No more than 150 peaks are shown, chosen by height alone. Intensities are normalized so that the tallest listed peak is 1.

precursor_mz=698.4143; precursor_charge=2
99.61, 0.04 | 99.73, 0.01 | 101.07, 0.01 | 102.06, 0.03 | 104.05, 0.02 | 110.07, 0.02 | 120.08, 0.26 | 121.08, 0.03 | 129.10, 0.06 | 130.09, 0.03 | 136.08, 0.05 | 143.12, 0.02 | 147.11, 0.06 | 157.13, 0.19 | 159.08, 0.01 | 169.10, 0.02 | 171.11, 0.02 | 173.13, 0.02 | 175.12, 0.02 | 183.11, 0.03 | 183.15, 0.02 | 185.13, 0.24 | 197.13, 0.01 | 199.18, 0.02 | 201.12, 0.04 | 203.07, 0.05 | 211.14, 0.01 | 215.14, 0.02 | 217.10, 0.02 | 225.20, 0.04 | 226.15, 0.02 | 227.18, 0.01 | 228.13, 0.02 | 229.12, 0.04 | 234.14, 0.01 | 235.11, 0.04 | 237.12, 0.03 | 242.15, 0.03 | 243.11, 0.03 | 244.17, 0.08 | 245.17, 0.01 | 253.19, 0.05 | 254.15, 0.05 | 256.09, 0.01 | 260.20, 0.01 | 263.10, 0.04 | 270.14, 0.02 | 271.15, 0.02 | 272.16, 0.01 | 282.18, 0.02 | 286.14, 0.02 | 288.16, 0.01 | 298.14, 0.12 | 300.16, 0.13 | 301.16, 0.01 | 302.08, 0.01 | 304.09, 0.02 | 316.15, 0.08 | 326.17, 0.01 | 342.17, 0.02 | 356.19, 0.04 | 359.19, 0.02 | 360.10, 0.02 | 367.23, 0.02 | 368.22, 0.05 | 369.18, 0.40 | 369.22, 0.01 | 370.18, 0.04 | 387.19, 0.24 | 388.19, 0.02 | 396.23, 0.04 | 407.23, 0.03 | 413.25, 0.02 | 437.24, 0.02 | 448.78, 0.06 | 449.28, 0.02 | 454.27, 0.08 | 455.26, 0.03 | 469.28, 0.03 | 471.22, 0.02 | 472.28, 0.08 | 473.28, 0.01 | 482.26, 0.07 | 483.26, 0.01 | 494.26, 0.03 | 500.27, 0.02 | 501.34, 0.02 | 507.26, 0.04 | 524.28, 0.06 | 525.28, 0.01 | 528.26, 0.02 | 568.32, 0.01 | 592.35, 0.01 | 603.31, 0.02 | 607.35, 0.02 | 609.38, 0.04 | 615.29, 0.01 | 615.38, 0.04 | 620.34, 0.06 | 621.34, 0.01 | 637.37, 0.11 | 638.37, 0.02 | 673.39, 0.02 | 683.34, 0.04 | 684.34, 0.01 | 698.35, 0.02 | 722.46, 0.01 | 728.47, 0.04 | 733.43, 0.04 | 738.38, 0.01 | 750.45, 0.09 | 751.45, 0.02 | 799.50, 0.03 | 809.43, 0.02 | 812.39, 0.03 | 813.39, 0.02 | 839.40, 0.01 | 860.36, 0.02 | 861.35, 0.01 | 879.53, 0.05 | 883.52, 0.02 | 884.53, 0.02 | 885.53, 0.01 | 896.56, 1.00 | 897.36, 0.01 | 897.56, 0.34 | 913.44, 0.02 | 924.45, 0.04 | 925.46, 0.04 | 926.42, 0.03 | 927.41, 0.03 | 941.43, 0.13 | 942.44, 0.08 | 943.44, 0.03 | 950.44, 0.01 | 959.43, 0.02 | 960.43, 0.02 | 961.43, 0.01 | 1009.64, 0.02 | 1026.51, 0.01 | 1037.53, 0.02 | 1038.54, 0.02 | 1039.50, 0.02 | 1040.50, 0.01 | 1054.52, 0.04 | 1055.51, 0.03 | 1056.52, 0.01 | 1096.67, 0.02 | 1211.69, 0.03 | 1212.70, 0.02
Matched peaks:
ion	m/z
y1+ +K	147.11
y2+ +I	260.20
y4+ +QL	501.34
y5+ +N	615.38
y6+ +L	728.47
y7+ +A	799.50
y8+ +P	896.56
y8++	448.78
y9+ +I	1009.64
y10+ +S	1096.67
y11+ +D	1211.69
b2+ +AL	185.13
b3+ +D	300.16
b4+ +S	387.19
b5+ +I	500.27
y1-H2O+	129.10
y1-NH3+	130.09
y8-NH3+	879.53
b4-H2O+	369.18
b5-H2O+	482.26
a2+	157.13
a3+	272.16
a4+	359.19
a5+	472.28
internal-PA	169.10
internal-SI-CO	173.13
internal-SI-H2O	183.11
internal-IP-CO	183.15
internal-LI-CO	199.18
internal-SI	201.12
internal-DS	203.07
internal-IP	211.14
internal-LI	227.18
internal-LN	228.13
internal-LD	229.12
internal-QL	242.15
internal-NQ	243.11
internal-IPA	282.18
internal-LDS-H2O	298.14
internal-LDS	316.15
internal-LNQ	356.19
internal-PALN	396.23
internal-LNQL	469.28
internal-PALNQ	524.28
internal-PALNQL	637.37
imm Q	101.07
b3+ iso1	301.16
b4-H2O+ iso1	370.18
b4+ iso1	388.19
y8++ iso1	449.28
a5+ iso1	473.28
b5-H2O+ iso1	483.26
internal-PALNQL iso1	638.37
y8+ iso1	897.56
y11+ iso1	1212.70
Possible sequences:
- ALDSIPALNQLIK, 99%
Modifications: none; Formula: C63H110N16O19; Monoisotopic mass: 1394.8133 Da; Intensity explained: 61%; Cleavages seen: 10 of 12; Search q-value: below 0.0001; Residues the ladder does not order: A1-L2, Q10-L11

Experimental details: The biological source of the sample is Maribacter sp. MAR_2009_72. Experimental condition: strain: MAR_2009_72 (DSM 29384); material: cells; medium: HaHa_100V with 0.3 g/L casamino acids; treatment: galactose; dose: 2 g/L; time: harvest at OD600 0.25. Proteins were cut into peptides with trypsin. Instrument and fragmentation method: Q Exactive HF, HCD.